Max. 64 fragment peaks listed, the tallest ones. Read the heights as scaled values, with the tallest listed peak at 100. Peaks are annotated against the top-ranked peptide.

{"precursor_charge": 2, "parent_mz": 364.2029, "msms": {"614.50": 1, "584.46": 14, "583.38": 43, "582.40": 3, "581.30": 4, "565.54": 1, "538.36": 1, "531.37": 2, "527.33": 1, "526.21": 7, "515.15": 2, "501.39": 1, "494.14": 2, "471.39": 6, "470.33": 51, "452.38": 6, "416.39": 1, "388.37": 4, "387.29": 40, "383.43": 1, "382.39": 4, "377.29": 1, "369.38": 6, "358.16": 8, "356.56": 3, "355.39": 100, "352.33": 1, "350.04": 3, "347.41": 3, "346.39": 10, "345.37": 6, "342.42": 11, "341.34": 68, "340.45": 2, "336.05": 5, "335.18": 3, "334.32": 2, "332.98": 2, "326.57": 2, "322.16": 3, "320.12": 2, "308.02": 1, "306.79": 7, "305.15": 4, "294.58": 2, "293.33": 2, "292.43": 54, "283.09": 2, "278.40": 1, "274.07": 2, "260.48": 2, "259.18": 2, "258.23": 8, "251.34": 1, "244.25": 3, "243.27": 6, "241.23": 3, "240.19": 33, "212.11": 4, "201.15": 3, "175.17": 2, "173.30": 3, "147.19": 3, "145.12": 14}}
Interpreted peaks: 147.19 y_1+ | 244.25 y_2+ | 341.34 y_3+ | 470.33 y_4+ | 583.38 y_5+ | 292.43 y_5++ | 145.12 b_2+ | 258.23 b_3+ | 387.29 b_4+ | 581.30 b_6+ | 452.38 y_4-H2O+ | 240.19 b_3-H2O+ | 355.39 precursor-H2O++ | 388.37 b_4+ M+1 | 471.39 y_4+ M+1 | 584.46 y_5+ M+1
Best match: GSIEPPK
Reliability: 0.99
Calculated monoisotopic mass: 726.3912 Da
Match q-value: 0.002
Measured neutral mass: 726.391 Da
Order taken from the database: G1-S2

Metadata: Species in the dataset: Bathymodiolus thermophilus and Bathymodiolus azoricus. Recorded for this sample: material: gill tissue. Enzymatic digestion was performed using trypsin. Fragment m/z values are accurate only to about 0.5.